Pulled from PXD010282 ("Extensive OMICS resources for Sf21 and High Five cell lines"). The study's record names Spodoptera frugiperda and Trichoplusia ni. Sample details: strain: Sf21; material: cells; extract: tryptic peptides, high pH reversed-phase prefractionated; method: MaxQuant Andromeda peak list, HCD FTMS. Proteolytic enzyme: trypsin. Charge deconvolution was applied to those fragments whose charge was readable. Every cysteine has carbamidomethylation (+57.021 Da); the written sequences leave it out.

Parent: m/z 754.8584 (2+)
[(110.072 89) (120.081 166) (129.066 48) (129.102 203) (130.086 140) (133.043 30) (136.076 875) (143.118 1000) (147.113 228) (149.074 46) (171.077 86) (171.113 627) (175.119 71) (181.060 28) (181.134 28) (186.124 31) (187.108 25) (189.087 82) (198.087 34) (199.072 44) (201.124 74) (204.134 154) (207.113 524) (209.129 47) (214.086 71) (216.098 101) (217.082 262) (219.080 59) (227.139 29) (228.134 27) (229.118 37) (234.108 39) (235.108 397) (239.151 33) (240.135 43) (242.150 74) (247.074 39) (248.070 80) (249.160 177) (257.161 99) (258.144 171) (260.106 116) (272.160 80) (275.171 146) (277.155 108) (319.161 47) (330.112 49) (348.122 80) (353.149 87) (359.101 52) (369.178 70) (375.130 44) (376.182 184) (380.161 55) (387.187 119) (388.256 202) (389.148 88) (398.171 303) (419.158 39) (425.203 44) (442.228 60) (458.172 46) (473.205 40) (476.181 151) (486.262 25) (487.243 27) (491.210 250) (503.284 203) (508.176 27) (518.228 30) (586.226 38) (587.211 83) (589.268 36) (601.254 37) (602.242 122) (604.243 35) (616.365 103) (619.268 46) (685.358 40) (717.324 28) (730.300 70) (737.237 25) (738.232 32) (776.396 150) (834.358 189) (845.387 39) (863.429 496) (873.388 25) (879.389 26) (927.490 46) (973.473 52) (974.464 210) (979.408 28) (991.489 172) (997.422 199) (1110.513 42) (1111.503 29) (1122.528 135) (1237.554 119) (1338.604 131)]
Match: AVTDMQSCLDLQK
Match probability: 99%
Modifications: only the fixed ones; Formula: C61H105N17O23S2; Theoretical neutral mass: 1507.7011 Da; Matched intensity: 45%; Residues whose order the peaks leave open: A1-V2
Identified fragments: 147.113 [y1 +K] | 275.171 [y2 +Q] | 388.256 [y3 +L] | 503.284 [y4 +D] | 616.365 [y5 +L] | 776.396 [y6 +C] | 863.429 [y7 +S] | 991.489 [y8 +Q] | 1122.528 [y9 +M] | 1237.554 [y10 +D] | 1338.604 [y11 +T] | 171.113 [b2 +AV] | 272.160 [b3 +T] | 387.187 [b4 +D] | 518.228 [b5 +M] | 129.102 [y1-H2O] | 130.086 [y1-NH3] | 257.161 [y2-H2O] | 258.144 [y2-NH3] | 973.473 [y8-H2O] | 974.464 [y8-NH3] | 487.243 [y8-H2O++] | 369.178 [b4-H2O] | 143.118 [a2] | 330.112 [TDM-H2O internal] | 348.122 [TDM internal] | 375.130 [DMQ internal] | 389.148 [CLD internal] | 476.181 [TDMQ internal] | 133.043 [immonium C(cam)]